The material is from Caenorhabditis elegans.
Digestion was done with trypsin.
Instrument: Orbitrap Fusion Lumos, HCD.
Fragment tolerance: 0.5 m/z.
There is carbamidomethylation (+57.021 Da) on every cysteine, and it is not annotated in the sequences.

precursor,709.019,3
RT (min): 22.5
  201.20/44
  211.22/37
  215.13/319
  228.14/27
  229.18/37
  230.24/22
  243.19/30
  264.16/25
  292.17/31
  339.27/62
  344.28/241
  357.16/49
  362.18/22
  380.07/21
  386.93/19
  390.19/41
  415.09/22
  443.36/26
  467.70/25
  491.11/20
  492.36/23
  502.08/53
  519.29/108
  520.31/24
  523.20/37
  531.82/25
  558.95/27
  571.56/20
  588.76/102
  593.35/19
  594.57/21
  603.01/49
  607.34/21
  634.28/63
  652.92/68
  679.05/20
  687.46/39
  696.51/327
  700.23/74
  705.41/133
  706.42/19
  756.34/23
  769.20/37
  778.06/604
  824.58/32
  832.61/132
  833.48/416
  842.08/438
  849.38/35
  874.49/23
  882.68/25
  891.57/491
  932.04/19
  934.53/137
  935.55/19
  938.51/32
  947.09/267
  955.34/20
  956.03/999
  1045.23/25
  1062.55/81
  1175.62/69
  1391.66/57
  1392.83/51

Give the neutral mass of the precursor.
Mass (neutral) 2124.035 Da, computed as (m/z − 1.00728) × 3.

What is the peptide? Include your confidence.
TIEVQYSELQTKADEQSR (confident)

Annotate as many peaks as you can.
215.13 → b(2)
344.28 → b(3)
390.19 → y(3)
443.36 → b(4)
519.29 → y(4)
520.31 → y(4) iso1
531.82 → y(9)++
588.76 → y(10)++ or y(15)-H2O+++
634.28 → y(5)
652.92 → y(11)++
696.51 → y(12)++
705.41 → y(6)
706.42 → y(6) iso1
778.06 → y(13)++
833.48 → y(7)
842.08 → y(14)++
891.57 → y(15)++
934.53 → y(8)
935.55 → y(8) iso1
947.09 → y(16)-H2O++
956.03 → y(16)++
1062.55 → y(9)
1175.62 → y(10)
1391.66 → y(12)
1392.83 → y(12) iso1

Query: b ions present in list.
b2, b3 and b4.

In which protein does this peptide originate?
Myosin-3 (myo-3, P12844), residues 1264 to 1281.